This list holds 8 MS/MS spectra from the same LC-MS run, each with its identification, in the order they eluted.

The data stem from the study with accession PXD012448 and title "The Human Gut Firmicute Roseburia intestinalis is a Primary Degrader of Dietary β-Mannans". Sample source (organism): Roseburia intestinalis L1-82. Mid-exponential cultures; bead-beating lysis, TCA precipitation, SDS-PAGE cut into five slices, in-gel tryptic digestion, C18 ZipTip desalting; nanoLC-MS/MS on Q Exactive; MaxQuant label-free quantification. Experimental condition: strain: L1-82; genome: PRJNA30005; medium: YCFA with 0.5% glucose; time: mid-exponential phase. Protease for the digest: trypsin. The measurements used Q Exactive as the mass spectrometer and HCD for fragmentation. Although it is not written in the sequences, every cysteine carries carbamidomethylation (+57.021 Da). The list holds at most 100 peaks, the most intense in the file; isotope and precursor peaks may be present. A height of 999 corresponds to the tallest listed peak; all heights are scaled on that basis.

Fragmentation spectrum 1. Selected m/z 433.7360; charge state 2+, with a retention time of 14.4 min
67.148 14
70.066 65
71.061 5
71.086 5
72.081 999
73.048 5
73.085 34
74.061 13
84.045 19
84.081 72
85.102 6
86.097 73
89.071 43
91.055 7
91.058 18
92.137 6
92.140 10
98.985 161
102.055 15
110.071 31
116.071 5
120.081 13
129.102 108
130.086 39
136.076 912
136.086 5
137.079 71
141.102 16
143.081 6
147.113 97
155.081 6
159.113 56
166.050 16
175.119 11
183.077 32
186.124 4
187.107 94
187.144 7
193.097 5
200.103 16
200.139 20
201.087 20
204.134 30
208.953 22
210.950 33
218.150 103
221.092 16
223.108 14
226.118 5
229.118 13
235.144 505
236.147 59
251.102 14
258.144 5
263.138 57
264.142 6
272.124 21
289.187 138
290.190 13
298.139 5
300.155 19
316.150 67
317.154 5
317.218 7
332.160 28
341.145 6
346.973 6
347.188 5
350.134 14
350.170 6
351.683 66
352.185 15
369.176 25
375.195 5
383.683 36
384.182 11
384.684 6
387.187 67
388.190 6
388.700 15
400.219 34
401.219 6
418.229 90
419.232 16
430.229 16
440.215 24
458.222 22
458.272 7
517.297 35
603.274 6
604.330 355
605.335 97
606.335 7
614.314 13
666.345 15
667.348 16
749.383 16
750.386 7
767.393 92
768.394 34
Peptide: VYSVEAAK, probability 0.99
Peak identities:
72.081: V immonium
73.085: V immonium 13C
84.045: E-H2O immonium
84.081: K-NH3 immonium
102.055: E immonium
129.102: y1-H2O
130.086: y1-NH3
136.076: Y immonium
137.079: Y immonium 13C
143.081: internal AA
147.113: y1
159.113: internal SV-CO
183.077: internal EA-H2O
187.107: internal SV
200.139: y2-H2O
201.087: internal EA
218.150: y2
223.108: internal YS-CO
229.118: internal VE
235.144: a2
236.147: a2 13C
251.102: internal YS
263.138: b2
264.142: b2 13C
272.124: internal EAA
289.187: y3
290.190: y3 13C
298.139: internal SVE-H2O
300.155: internal VEA
316.150: internal SVE
317.154: internal SVE 13C
332.160: b3-H2O
350.170: b3
375.195: y7-H2O^2
387.187: internal SVEA
388.190: internal SVEA 13C
400.219: y4-H2O
401.219: y4-H2O 13C
418.229: y4
419.232: y4 13C
517.297: y5
604.330: y6
605.335: y6 13C
606.335: y6 13C2
749.383: y7-H2O
750.386: y7-H2O 13C
767.393: y7
768.394: y7 13C

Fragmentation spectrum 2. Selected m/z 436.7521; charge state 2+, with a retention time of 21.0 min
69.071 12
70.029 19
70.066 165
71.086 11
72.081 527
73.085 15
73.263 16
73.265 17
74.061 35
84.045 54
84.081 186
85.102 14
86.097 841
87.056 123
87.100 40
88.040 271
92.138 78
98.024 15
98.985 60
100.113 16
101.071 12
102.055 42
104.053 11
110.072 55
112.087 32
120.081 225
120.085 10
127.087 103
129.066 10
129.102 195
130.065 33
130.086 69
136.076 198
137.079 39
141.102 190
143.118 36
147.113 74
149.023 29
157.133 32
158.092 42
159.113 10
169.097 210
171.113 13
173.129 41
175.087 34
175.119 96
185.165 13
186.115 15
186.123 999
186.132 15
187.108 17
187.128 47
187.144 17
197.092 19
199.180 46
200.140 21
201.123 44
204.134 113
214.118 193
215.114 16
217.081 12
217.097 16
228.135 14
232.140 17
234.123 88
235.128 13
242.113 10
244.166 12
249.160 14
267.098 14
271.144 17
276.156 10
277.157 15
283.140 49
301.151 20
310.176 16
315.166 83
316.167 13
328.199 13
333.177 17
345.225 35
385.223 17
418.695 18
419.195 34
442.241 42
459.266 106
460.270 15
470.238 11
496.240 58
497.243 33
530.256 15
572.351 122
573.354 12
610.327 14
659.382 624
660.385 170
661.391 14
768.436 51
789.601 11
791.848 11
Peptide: NVSINLGR, probability 0.99
Peak identities:
72.081: V immonium
73.085: V immonium 13C
86.097: L/I immonium
87.056: a1
87.100: L/I immonium 13C
112.087: R-NH3 immonium
143.118: internal LG-CO
158.092: y1-NH3
159.113: internal VS-CO
169.097: internal VS-H2O
171.113: internal LG
173.129: internal SI-CO
175.119: y1
186.123: a2
187.108: internal VS
187.128: a2 13C
197.092: b2-NH3
200.140: internal IN-CO
201.123: internal SI
214.118: b2
215.114: y2-NH3
228.135: internal IN
232.140: y2
283.140: b3-H2O
301.151: b3
315.166: internal SIN
316.167: internal SIN 13C
328.199: y3-NH3
345.225: y3
442.241: y4-NH3
459.266: y4
460.270: y4 13C
572.351: y5
573.354: y5 13C
659.382: y6
660.385: y6 13C
661.391: y6 13C2

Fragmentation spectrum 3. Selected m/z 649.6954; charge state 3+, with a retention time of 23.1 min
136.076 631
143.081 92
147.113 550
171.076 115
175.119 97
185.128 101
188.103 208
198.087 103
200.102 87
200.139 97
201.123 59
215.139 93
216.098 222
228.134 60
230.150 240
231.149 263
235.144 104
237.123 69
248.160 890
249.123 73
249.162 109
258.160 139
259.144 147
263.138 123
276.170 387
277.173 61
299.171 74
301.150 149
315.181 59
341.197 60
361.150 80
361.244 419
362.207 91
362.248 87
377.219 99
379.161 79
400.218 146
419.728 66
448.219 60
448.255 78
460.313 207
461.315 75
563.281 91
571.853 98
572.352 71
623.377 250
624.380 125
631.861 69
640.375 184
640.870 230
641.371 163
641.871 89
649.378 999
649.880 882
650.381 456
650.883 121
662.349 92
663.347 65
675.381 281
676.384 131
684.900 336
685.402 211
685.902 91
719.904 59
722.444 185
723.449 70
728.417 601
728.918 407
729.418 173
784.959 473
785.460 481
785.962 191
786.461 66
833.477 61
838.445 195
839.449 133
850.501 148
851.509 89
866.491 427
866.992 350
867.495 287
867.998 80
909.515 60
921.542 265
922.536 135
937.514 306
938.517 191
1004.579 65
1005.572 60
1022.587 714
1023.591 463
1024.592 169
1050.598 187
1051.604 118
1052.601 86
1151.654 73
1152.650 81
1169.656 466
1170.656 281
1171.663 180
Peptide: NTYLSPEERKAALVLSR, probability 0.90
Peak identities:
136.076: Y immonium
175.119: y1
188.103: a2
198.087: b2-H2O
216.098: b2
361.150: b3-H2O
379.161: b3
571.853: y10^2
572.352: y10^2 13C
684.900: y12^2
685.402: y12^2 13C
685.902: y12^2 13C2
719.904: y13-NH3^2
728.417: y13^2
728.918: y13^2 13C
729.418: y13^2 13C2
784.959: y14^2
785.460: y14^2 13C
785.962: y14^2 13C2
786.461: y14^2 13C3
866.491: y15^2
866.992: y15^2 13C
867.495: y15^2 13C2
867.998: y15^2 13C3
Probable second peptide in the scan: KFTAQVYVLTK, 2+, precursor 649.38. Ions: y1 147.113, y2 248.160, b2 276.170, y3 361.244, b3 377.219, b4 448.255, y4 460.313, y5 623.377, b6 675.381, y6 722.444, b7 838.445, y7 850.501, y8 921.542, b8 937.514, y9 1022.587, b9 1050.598, y10 1169.656

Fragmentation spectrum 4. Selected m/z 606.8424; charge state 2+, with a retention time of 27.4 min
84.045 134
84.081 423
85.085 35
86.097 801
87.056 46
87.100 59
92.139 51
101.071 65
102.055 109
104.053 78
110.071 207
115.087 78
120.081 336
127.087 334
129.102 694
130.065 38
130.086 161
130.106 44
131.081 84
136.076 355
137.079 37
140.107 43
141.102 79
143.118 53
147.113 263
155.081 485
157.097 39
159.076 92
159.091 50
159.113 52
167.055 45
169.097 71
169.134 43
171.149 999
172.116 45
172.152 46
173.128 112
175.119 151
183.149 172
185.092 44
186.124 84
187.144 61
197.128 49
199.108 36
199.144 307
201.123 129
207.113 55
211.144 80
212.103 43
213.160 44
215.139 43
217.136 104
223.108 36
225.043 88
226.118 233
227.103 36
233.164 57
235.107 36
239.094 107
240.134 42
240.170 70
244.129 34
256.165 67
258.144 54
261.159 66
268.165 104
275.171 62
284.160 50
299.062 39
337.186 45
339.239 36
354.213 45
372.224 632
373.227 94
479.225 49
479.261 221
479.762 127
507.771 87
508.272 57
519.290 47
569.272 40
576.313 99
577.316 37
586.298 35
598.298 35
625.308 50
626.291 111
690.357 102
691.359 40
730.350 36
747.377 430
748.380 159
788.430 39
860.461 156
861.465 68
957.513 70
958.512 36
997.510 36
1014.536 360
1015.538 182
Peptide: VVGPLGNGFPQK, probability 0.99
Peak identities:
84.045: Q-NH3 immonium
84.081: K-NH3 immonium
85.085: K-NH3 immonium 13C
86.097: L/I immonium
87.056: N immonium
87.100: L/I immonium 13C
101.071: Q immonium
120.081: F immonium
127.087: internal GP-CO
129.102: y1-H2O
130.086: y1-NH3
130.106: y1-H2O 13C
147.113: y1
155.081: internal GP
157.097: internal VG
171.149: a2
172.152: a2 13C
183.149: internal PL-CO
199.144: b2
211.144: internal PL
226.118: internal PQ
256.165: b3
258.144: y2-NH3
268.165: internal GPL
275.171: y2
354.213: y3-H2O
372.224: y3
373.227: y3 13C
479.261: y9^2
479.762: y9^2 13C
507.771: y10^2
508.272: y10^2 13C
519.290: y4
576.313: y5
577.316: y5 13C
586.298: internal PLGNGF
690.357: y6
691.359: y6 13C
730.350: y7-NH3
747.377: y7
748.380: y7 13C
860.461: y8
861.465: y8 13C
957.513: y9
958.512: y9 13C
997.510: y10-NH3
1014.536: y10
1015.538: y10 13C

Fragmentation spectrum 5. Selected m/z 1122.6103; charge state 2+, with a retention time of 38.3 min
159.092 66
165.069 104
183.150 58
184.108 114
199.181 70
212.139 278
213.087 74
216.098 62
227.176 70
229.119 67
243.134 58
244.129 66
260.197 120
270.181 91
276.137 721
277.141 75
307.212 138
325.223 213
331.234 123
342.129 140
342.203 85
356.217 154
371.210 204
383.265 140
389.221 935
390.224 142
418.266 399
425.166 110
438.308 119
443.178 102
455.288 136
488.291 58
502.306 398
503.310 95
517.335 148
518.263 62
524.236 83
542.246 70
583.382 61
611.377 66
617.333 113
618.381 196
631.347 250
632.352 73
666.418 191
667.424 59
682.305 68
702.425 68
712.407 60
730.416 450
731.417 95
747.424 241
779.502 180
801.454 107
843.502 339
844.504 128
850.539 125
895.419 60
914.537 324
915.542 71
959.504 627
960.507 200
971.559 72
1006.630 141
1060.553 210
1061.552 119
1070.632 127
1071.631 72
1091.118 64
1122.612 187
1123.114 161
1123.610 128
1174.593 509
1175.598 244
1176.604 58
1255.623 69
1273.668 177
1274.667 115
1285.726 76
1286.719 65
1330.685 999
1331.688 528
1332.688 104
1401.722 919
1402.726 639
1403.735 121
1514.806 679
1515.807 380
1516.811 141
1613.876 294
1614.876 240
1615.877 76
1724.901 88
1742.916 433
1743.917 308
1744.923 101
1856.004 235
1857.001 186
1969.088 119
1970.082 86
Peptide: M[Oxidation]KLIEVIAGVNTPDETVSAIK, probability 0.99
Peak identities:
199.181: internal LI-CO
212.139: b2-CH4SO
213.087: internal PD
216.098: internal NT
227.176: internal LI
229.119: internal EV
243.134: internal IE
260.197: y2
276.137: b2
277.141: b2 13C
325.223: b3-CH4SO
331.234: y3
342.129: internal PDE
342.203: internal IEV
356.217: internal LIE
371.210: b3-H2O
389.221: b3
390.224: b3 13C
418.266: y4
438.308: b4-CH4SO
443.178: internal TPDE
455.288: internal LIEV
502.306: b4
503.310: b4 13C
517.335: y5
542.246: internal PDETV
618.381: y6
631.347: b5
632.352: b5 13C
666.418: b6-CH4SO
667.424: b6-CH4SO 13C
702.425: a6
712.407: b6-H2O
730.416: b6
731.417: b6 13C
747.424: y7
779.502: b7-CH4SO
843.502: b7
844.504: b7 13C
850.539: b8-CH4SO
914.537: b8
915.542: b8 13C
959.504: y9
960.507: y9 13C
971.559: b9
1006.630: b10-CH4SO
1060.553: y10
1061.552: y10 13C
1070.632: b10
1071.631: b10 13C
1122.612: p^2
1123.114: p^2 13C
1123.610: p^2 13C2
1174.593: y11
1175.598: y11 13C
1176.604: y11 13C2
1273.668: y12
1274.667: y12 13C
1285.726: b12
1286.719: b12 13C
1330.685: y13
1331.688: y13 13C
1332.688: y13 13C2
1401.722: y14
1402.726: y14 13C
1403.735: y14 13C2
1514.806: y15
1515.807: y15 13C
1516.811: y15 13C2
1613.876: y16
1614.876: y16 13C
1615.877: y16 13C2
1724.901: y17-H2O
1742.916: y17
1743.917: y17 13C
1744.923: y17 13C2
1856.004: y18
1857.001: y18 13C
1969.088: y19
1970.082: y19 13C

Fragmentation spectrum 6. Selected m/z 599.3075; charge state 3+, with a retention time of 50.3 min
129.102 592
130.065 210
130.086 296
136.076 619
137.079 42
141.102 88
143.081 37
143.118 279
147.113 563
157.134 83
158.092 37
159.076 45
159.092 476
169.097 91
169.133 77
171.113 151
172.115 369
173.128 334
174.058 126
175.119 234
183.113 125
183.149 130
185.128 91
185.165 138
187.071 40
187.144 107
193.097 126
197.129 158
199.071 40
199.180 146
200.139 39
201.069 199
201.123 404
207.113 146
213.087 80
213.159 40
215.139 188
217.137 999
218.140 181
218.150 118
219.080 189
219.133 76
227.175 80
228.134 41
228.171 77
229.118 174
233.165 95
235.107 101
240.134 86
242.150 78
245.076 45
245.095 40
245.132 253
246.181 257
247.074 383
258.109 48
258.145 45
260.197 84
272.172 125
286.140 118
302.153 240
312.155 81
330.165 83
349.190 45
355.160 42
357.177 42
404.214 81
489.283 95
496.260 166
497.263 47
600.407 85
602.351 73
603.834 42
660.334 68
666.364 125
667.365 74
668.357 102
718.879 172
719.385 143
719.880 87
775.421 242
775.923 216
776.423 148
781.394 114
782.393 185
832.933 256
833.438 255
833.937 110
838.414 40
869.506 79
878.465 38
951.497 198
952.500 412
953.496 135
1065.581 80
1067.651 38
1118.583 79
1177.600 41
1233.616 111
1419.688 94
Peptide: MDLTEGIREYVGWVK, probability 0.99
Peak identities:
129.102: y1-H2O
130.086: y1-NH3
136.076: Y immonium
137.079: Y immonium 13C
147.113: y1
159.092: W immonium
219.080: a2
228.171: y2-H2O
246.181: y2
247.074: b2
312.155: internal DLT-H2O
330.165: internal DLT
489.283: y4
603.834: y10^2
668.357: y11^2
718.879: y12^2
719.385: y12^2 13C
719.880: y12^2 13C2
775.421: y13^2
775.923: y13^2 13C
776.423: y13^2 13C2
832.933: y14^2
833.438: y14^2 13C
833.937: y14^2 13C2

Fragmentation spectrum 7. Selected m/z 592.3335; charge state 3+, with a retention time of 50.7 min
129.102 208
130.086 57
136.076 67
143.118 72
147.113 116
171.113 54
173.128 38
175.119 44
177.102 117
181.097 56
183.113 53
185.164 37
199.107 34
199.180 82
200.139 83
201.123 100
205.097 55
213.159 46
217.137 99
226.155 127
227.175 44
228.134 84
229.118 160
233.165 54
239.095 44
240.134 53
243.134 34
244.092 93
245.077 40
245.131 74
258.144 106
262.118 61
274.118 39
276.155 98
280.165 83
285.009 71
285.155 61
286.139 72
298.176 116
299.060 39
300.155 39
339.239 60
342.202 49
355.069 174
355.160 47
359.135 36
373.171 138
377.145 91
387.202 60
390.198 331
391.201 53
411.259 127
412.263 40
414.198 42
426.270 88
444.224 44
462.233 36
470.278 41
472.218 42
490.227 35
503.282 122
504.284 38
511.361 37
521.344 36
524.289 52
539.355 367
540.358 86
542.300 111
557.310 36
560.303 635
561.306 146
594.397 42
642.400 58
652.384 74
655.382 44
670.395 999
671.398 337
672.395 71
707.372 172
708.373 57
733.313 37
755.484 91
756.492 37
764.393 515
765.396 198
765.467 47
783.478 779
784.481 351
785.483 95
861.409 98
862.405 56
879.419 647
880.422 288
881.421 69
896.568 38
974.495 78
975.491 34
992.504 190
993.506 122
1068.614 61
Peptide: KPTVLMILDGFGLNEK, probability 0.99
Peak identities:
129.102: y1-H2O
130.086: y1-NH3
143.118: internal GL-CO
147.113: y1
171.113: internal GL
173.128: internal TV-CO
177.102: internal GF-CO
181.097: internal PT-H2O
183.113: internal TV-H2O
185.164: internal VL-CO
199.107: internal PT
199.180: internal IL-CO
200.139: internal LN-CO
201.123: internal TV
205.097: internal GF
213.159: internal VL
217.137: internal LM-CO
226.155: b2
227.175: internal IL
228.134: internal LN
229.118: internal LD
244.092: internal NE
245.131: internal LM
258.144: y2-H2O
262.118: internal GFG
276.155: y2
280.165: internal PTV-H2O
285.155: internal GLN
286.139: internal LDG
298.176: internal PTV
342.202: internal ILD
373.171: y3-NH3
377.145: internal DGFG
390.198: y3
391.201: y3 13C
411.259: internal PTVL
412.263: internal PTVL 13C
414.198: internal GLNE
426.270: b4
503.282: y4
504.284: y4 13C
511.361: a5
521.344: b5-H2O
539.355: b5
540.358: b5 13C
542.300: internal PTVLM
560.303: y5
561.306: y5 13C
642.400: a6
652.384: b6-H2O
655.382: internal PTVLMI
670.395: b6
671.398: b6 13C
707.372: y6
708.373: y6 13C
755.484: a7
756.492: a7 13C
764.393: y7
765.396: y7 13C
765.467: b7-H2O
783.478: b7
784.481: b7 13C
785.483: b7 13C2
861.409: y8-H2O
862.405: y8-H2O 13C
879.419: y8
880.422: y8 13C
881.421: y8 13C2
896.568: b8
974.495: y9-H2O
975.491: y9-H2O 13C
992.504: y9
993.506: y9 13C
1068.614: b10

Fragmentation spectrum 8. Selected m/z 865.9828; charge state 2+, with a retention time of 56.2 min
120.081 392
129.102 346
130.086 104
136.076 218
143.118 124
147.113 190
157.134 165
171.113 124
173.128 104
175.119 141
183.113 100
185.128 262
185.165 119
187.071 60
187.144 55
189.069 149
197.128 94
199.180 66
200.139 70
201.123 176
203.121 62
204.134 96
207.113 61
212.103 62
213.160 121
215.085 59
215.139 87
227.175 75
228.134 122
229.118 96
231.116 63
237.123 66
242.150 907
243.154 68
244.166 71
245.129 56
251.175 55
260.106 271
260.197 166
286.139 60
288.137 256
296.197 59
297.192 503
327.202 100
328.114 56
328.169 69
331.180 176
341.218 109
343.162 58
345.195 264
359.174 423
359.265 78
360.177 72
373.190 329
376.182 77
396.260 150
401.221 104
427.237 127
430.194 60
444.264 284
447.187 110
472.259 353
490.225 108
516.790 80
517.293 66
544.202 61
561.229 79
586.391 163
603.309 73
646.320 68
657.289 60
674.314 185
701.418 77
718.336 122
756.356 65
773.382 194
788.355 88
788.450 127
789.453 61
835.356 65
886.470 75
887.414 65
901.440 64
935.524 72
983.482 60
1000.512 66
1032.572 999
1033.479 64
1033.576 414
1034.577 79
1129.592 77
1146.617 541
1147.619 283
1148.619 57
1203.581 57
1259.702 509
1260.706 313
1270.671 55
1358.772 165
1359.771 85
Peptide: LAGMVINPFSDNLVLK, probability 0.99
Peak identities:
120.081: F immonium
129.102: y1-H2O
130.086: y1-NH3
147.113: y1
157.134: a2
185.128: b2
185.165: internal VI-CO
189.069: internal GM
200.139: internal IN-CO
203.121: internal MV-CO
212.103: internal NP
213.160: internal VI
228.134: internal IN
231.116: internal MV
242.150: b3
243.154: b3 13C
245.129: internal PF
260.106: internal AGM
260.197: y2
288.137: internal GMV
327.202: internal VIN
343.162: internal DNL
345.195: a4
359.174: internal NPF
359.265: y3
360.177: internal NPF 13C
373.190: b4
401.221: internal GMVI
430.194: internal SDNL
444.264: a5
447.187: internal PFSD
472.259: b5
516.790: y9^2
517.293: y9^2 13C
561.229: internal PFSDN
586.391: y5
674.314: internal PFSDNL
701.418: y6
788.450: y7
789.453: y7 13C
935.524: y8
1032.572: y9
1033.576: y9 13C
1034.577: y9 13C2
1129.592: y10-NH3
1146.617: y10
1147.619: y10 13C
1148.619: y10 13C2
1259.702: y11
1260.706: y11 13C
1358.772: y12
1359.771: y12 13C